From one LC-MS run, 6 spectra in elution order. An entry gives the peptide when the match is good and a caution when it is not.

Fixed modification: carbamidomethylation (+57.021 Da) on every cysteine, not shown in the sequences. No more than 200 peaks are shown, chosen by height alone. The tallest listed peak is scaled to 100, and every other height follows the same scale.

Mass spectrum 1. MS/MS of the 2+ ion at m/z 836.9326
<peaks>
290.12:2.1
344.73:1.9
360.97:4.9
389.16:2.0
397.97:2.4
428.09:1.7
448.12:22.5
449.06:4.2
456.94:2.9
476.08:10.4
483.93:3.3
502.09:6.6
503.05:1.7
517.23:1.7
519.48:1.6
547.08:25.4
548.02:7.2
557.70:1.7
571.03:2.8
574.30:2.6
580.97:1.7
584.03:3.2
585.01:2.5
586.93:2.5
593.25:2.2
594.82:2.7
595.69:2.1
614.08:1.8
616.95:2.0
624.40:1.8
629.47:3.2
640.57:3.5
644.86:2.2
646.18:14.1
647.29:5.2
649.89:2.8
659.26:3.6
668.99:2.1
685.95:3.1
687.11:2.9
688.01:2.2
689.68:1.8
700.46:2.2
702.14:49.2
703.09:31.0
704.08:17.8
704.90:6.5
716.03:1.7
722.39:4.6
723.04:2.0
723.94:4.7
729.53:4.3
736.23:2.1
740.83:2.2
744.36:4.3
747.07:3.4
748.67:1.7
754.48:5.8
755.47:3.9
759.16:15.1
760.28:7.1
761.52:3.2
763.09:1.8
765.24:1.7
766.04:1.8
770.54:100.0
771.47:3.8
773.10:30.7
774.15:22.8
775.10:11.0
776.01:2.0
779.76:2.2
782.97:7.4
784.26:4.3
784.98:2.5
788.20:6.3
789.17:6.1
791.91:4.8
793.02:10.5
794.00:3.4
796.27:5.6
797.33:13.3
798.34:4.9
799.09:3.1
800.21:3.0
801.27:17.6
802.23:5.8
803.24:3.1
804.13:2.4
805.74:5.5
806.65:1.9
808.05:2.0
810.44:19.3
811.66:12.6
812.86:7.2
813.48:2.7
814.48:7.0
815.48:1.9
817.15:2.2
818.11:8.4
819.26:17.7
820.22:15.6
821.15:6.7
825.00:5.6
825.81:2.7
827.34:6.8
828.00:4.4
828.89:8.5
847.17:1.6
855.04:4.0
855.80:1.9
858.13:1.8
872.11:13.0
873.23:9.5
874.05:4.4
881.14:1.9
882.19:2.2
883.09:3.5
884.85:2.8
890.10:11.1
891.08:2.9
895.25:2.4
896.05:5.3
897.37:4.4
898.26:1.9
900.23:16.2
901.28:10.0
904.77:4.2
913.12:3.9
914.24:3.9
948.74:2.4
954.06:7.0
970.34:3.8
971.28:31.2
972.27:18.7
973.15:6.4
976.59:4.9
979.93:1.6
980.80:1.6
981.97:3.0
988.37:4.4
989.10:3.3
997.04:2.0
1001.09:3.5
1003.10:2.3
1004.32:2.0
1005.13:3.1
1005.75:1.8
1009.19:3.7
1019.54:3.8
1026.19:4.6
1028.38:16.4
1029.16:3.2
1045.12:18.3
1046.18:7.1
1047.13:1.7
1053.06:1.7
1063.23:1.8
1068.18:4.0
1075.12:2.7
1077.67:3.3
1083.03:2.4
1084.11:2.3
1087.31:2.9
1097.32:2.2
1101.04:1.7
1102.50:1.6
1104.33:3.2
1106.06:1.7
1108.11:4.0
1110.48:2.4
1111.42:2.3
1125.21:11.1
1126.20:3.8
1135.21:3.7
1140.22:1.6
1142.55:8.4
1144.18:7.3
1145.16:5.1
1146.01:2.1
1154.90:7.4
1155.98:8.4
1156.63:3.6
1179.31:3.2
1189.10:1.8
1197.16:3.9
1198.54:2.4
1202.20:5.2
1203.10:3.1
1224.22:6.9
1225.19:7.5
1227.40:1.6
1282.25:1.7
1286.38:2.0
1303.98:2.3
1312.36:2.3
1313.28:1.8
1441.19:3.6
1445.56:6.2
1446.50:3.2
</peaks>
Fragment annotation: y4 476.08; b6 571.03; y6 702.14; y7 773.10; b8 801.27; b8 isotope 802.23; y8 872.11; b9 900.23; b9 isotope 901.28; b10 971.28; b10 isotope 972.27
Plausible peptides:
- VAVVDSTEVAPEPFGR, probability 50%
- VQLEDDNVLVVSGER selected as M+1, probability 20%
- anything else, probability 30%

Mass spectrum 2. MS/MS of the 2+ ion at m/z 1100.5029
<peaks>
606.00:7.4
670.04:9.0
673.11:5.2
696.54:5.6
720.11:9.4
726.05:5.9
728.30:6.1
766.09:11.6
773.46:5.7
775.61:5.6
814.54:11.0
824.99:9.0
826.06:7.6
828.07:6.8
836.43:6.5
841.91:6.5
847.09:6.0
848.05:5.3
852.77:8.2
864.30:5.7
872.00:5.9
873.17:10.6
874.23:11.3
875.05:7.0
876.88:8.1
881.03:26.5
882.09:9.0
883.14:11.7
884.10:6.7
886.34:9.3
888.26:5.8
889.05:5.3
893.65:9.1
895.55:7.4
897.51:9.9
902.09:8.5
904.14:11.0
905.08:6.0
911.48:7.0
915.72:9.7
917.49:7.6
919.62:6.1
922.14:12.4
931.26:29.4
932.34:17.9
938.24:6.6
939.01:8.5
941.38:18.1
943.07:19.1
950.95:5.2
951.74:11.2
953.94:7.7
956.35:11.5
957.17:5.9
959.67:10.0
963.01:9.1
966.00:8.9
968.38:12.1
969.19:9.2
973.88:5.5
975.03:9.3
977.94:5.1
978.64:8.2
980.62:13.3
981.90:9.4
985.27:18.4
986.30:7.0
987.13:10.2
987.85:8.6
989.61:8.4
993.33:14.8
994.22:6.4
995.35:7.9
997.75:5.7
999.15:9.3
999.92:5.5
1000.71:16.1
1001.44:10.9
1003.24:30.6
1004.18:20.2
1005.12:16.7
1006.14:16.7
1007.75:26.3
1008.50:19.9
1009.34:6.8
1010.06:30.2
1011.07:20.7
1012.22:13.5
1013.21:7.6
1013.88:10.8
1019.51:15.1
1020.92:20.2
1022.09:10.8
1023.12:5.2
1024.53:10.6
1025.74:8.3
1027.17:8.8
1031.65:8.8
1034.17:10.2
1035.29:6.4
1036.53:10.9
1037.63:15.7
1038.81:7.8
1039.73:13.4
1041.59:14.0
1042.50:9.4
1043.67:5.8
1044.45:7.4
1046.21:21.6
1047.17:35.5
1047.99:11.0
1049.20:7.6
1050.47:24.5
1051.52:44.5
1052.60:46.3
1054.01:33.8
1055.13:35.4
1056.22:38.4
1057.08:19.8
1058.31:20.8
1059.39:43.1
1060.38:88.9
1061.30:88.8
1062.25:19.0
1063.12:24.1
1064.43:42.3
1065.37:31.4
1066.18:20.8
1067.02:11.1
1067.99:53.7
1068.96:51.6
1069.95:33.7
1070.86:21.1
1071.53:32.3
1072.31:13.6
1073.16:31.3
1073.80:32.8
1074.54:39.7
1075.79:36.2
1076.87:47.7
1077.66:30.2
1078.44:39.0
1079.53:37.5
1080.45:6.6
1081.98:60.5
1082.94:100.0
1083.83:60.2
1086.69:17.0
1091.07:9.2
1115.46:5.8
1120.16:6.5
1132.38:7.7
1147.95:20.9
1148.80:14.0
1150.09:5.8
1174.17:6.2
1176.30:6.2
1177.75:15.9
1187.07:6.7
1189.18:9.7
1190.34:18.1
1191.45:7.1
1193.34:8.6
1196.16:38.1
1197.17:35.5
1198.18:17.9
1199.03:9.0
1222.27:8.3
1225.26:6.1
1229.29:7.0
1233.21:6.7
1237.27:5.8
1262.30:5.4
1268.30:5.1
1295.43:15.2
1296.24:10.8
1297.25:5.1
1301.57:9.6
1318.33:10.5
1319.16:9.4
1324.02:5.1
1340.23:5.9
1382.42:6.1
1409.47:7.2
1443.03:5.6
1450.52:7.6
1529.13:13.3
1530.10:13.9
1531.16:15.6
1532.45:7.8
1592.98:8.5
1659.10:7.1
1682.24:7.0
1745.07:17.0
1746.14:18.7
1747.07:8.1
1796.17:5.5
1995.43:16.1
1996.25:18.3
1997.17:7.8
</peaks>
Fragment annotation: b9-H2O 886.34; p-H2O++ 1091.07; y11 1295.43; y11 isotope 1296.24
Plausible peptides:
- IALGVSESM[+15.9949]VWEDCSDTVGK selected as M+1, probability 80%
- anything else, probability 20%

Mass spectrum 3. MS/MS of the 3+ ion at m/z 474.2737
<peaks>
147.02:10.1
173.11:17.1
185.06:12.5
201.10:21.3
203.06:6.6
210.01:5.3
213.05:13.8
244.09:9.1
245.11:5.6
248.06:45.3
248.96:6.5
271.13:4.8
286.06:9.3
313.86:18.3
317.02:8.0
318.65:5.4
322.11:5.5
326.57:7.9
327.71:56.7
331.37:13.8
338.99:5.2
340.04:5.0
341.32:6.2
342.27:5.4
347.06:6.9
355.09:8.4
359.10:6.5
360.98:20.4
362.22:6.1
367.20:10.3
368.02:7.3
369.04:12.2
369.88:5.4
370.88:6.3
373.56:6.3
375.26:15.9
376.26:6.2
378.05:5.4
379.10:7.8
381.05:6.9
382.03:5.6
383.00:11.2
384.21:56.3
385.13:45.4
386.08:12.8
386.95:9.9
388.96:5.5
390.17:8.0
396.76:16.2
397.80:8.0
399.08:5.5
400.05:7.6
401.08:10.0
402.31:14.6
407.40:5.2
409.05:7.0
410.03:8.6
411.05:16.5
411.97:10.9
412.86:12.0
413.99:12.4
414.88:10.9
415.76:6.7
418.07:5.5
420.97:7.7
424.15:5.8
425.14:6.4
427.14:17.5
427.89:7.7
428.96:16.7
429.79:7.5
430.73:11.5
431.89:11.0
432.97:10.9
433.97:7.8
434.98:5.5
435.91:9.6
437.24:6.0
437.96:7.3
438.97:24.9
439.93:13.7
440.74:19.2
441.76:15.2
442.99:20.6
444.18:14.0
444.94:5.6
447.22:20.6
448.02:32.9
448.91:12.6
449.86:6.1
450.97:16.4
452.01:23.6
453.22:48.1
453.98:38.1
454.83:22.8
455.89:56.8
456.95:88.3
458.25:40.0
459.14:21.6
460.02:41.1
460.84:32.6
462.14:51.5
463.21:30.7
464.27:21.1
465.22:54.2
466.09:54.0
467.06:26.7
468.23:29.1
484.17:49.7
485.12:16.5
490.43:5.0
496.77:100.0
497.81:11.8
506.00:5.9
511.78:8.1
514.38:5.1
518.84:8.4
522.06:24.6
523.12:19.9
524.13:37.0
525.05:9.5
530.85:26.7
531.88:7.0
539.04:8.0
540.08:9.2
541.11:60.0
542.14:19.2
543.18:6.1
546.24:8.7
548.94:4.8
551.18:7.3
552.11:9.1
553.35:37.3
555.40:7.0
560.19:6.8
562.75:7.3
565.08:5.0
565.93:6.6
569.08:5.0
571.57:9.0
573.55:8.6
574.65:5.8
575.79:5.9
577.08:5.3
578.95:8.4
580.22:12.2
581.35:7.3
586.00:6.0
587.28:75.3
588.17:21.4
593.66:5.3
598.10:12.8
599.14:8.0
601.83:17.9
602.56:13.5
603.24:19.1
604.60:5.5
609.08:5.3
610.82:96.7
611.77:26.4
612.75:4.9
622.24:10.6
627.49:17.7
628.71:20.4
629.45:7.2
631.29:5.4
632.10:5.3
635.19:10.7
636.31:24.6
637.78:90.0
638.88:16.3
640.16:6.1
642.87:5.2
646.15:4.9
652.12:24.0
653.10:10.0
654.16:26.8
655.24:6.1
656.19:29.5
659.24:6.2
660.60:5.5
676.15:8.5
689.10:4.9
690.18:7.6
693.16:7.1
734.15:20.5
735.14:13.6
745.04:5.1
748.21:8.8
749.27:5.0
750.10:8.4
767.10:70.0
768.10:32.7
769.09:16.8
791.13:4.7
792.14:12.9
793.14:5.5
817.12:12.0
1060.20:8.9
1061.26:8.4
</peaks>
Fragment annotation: y1 147.02; y2 248.06; b7++ 327.71; y6++ 384.21; y7++ 440.74; b5 484.17; b5 isotope 485.12; y9++ 518.84; y4 524.13; y4 isotope 525.05; b10++ 530.85; b6 541.11; b6 isotope 542.14; b11++ 587.28; y11++ 610.82; y5-NH3 635.19; b12++ 637.78
Plausible peptides:
- TVALVGLDQYITK, probability 99%

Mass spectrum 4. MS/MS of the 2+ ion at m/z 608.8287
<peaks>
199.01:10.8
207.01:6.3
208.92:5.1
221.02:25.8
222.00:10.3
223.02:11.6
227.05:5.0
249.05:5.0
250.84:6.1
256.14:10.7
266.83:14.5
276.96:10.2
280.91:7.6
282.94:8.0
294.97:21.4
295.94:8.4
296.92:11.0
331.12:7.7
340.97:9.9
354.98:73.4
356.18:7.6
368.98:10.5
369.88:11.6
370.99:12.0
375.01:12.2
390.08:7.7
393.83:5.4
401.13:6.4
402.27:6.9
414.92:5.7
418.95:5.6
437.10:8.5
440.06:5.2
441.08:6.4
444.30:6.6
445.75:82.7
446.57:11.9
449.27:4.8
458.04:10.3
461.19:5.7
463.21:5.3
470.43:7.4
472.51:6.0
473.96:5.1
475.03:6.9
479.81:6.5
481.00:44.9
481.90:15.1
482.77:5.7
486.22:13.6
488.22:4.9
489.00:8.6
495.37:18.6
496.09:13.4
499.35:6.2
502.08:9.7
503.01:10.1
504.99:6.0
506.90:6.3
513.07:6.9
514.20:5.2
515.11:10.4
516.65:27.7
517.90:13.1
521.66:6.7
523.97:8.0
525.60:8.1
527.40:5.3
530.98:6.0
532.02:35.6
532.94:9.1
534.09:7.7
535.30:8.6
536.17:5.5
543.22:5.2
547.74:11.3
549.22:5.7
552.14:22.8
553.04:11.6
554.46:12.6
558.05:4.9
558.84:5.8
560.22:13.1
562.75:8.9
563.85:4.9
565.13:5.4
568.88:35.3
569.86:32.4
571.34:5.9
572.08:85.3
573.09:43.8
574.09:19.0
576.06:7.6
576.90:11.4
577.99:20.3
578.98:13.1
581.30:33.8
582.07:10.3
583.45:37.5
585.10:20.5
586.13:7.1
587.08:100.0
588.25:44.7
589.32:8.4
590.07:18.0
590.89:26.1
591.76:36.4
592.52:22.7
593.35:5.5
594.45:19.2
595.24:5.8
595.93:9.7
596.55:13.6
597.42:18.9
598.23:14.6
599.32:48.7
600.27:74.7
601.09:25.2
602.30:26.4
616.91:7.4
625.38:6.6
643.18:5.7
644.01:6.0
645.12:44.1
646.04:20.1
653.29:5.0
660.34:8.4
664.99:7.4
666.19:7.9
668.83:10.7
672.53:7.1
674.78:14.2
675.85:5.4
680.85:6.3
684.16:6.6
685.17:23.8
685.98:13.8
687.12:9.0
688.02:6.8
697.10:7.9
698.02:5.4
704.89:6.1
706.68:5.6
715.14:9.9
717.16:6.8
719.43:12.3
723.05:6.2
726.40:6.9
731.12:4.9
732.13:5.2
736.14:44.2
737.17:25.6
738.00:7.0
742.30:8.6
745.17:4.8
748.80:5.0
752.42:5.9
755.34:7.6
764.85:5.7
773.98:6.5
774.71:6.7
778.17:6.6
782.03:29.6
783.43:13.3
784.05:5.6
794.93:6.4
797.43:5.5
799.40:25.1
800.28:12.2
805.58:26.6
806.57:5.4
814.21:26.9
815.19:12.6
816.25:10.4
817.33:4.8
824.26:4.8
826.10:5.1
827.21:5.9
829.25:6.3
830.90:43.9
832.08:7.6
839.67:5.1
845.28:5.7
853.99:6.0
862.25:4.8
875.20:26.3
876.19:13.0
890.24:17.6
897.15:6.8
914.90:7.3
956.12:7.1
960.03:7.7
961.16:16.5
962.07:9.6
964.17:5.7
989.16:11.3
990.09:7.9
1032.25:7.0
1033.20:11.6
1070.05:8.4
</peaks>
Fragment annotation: b3 256.14; a4 375.01; y4 475.03; y8++ 481.00; b5 532.02; b5 isotope 532.94; y5 572.08; p-H2O++ 599.32; b6 645.12; b6 isotope 646.04; y6 685.17; y6 isotope 685.98; b7 742.30; b8 799.40; b8 isotope 800.28; y7 814.21; y7 isotope 815.19; y8 961.16; y8 isotope 962.07; y9 1032.25
Plausible peptides:
- ALAFELPGGWR, probability 99%

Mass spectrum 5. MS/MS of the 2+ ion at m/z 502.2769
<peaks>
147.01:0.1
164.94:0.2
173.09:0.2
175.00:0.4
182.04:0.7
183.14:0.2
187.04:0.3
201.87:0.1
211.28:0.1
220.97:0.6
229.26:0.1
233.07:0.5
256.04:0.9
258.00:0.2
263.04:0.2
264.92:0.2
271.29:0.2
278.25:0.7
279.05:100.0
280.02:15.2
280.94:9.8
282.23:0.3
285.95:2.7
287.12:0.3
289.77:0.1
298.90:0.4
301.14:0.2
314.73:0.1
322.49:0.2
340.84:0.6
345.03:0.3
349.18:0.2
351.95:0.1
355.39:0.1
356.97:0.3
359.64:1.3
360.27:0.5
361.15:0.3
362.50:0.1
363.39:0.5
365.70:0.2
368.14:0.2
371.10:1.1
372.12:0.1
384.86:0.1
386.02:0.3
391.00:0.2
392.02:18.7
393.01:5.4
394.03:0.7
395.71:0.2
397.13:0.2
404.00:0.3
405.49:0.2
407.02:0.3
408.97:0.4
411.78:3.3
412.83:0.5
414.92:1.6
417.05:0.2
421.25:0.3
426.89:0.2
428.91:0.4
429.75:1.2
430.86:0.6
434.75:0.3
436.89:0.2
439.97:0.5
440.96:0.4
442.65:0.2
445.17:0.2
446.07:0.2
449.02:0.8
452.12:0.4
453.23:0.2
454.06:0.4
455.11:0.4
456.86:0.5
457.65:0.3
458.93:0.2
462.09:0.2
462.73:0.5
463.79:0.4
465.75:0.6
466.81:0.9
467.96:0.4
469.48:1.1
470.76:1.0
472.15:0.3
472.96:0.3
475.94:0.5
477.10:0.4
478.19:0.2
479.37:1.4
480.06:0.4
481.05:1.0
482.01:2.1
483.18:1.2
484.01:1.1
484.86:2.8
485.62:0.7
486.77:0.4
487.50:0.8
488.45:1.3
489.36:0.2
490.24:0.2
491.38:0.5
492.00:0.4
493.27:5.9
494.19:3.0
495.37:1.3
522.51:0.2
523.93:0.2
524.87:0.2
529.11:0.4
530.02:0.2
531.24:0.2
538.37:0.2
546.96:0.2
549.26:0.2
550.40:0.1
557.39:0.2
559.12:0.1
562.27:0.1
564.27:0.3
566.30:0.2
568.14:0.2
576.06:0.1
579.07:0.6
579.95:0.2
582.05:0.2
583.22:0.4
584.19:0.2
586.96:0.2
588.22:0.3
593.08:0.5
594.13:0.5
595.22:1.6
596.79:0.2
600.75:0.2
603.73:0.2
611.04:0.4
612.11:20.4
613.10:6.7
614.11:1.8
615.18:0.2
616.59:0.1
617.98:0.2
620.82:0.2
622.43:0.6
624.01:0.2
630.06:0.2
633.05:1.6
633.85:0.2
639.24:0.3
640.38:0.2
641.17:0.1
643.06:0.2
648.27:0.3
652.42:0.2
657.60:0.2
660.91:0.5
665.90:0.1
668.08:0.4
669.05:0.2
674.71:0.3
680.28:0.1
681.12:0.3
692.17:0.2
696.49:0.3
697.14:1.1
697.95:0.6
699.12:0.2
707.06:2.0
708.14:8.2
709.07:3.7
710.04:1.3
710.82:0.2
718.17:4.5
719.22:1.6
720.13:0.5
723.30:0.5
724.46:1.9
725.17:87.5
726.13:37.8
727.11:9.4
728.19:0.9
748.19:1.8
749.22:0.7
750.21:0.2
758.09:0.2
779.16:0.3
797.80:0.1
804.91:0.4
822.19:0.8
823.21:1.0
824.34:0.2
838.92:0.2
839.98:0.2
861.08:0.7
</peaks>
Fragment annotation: y2 279.05; y3 392.02; y3 isotope 393.01; b5-NH3 482.01; p-H2O++ 493.27; b6 612.11; b6 isotope 613.10; b7-NH3 708.14; b7-NH3 isotope 709.07; b7 725.17; b7 isotope 726.13
Plausible peptides:
- AALDQLLPY, probability 98%

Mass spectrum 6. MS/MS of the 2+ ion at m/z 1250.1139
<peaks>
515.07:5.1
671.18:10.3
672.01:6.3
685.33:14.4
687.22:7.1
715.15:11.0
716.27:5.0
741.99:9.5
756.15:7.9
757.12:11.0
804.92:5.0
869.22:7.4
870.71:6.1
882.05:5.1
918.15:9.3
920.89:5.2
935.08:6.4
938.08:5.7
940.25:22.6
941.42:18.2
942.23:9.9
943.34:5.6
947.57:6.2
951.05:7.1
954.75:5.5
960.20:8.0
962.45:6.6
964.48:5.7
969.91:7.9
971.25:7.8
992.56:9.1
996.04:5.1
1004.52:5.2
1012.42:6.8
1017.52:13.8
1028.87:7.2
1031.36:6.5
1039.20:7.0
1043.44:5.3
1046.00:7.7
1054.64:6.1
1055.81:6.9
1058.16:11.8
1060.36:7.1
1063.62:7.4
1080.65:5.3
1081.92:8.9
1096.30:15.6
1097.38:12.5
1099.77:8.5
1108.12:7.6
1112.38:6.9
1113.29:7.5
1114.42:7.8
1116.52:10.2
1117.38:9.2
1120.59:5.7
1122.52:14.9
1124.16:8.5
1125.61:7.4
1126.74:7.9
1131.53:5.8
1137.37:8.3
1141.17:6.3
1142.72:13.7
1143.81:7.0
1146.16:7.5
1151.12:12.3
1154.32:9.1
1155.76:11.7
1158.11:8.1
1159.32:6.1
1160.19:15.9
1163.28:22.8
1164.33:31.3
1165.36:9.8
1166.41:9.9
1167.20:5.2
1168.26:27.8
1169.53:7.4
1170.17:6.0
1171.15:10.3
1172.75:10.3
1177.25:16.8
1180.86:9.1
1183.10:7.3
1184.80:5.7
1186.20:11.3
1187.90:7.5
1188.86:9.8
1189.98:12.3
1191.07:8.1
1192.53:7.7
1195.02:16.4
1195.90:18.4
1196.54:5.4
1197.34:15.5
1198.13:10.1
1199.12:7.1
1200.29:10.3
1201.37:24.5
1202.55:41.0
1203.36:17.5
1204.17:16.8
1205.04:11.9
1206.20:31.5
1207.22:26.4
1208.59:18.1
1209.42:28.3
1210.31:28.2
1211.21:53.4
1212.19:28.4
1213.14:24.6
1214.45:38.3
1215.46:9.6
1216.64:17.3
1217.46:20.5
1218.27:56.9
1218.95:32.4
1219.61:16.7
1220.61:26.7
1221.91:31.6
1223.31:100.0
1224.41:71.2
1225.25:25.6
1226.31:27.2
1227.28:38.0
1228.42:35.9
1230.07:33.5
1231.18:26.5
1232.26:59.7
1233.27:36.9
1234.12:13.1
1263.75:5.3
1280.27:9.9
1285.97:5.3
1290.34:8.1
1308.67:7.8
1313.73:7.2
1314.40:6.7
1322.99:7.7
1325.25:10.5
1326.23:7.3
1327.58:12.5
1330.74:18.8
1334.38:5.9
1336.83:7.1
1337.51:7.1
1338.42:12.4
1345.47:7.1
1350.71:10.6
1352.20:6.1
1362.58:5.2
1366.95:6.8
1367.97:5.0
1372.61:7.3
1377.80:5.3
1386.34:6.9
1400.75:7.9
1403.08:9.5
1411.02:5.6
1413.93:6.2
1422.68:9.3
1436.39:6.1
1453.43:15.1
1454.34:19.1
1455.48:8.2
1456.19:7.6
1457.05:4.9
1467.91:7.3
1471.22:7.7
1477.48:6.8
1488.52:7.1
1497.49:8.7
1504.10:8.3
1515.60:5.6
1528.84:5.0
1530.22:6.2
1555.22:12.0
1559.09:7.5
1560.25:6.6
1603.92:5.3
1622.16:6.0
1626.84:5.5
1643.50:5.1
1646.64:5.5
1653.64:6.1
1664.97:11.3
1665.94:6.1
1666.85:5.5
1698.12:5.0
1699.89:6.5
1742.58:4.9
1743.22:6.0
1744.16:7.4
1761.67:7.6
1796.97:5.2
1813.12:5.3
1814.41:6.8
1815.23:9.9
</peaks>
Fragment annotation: no assignments
Plausible peptides: no reliable match

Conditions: Proteins were cut into peptides with trypsin. Fragmented by CID. Fragment tolerance: 0.5 m/z.